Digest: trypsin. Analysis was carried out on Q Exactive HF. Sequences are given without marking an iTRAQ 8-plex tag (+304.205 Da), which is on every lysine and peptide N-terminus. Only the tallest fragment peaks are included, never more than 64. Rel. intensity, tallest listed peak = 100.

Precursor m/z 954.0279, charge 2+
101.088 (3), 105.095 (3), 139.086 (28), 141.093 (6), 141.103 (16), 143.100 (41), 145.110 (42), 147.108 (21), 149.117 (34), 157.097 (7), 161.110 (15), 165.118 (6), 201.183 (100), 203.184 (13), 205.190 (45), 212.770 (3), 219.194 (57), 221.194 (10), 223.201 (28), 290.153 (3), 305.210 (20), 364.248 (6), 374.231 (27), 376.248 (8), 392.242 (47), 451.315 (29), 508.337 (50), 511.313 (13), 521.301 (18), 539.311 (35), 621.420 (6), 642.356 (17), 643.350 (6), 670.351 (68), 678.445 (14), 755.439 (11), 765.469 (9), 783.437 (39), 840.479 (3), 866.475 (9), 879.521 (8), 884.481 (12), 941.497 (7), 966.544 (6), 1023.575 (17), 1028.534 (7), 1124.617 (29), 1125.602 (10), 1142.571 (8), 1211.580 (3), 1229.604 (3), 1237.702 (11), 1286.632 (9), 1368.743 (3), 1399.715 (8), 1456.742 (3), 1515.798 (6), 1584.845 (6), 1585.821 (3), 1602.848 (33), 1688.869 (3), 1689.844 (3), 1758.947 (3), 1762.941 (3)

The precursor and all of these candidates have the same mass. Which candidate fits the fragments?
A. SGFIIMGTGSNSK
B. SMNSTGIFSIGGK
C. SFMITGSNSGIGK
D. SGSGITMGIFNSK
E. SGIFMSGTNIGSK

Choice C (SFMITGSNSGIGK).

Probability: 99%
Assignments: 670.351 is b3 | 508.337 is y2 | 392.242 is b1 | 783.437 is b4 | 539.311 is b2 | 1124.617 is y9 | 451.315 is y1 | 305.210 is tag ion | 521.301 is b2-H2O | 642.356 is a3 | 1023.575 is y8 | 678.445 is y4 | 511.313 is a2 | 884.481 is b5 | 1237.702 is y10 | 755.439 is a4 | 866.475 is b5-H2O | 1286.632 is b10 | 765.469 is y5 | 1142.571 is b8 | 1399.715 is b11 | 879.521 is y6 | 1028.534 is b7 | 941.497 is b6 | 1515.798 is y12 | 966.544 is y7 | 621.420 is y3 | 364.248 is a1 | 1368.743 is y11 | 1229.604 is b9 | 1211.580 is b9-H2O | 1456.742 is b12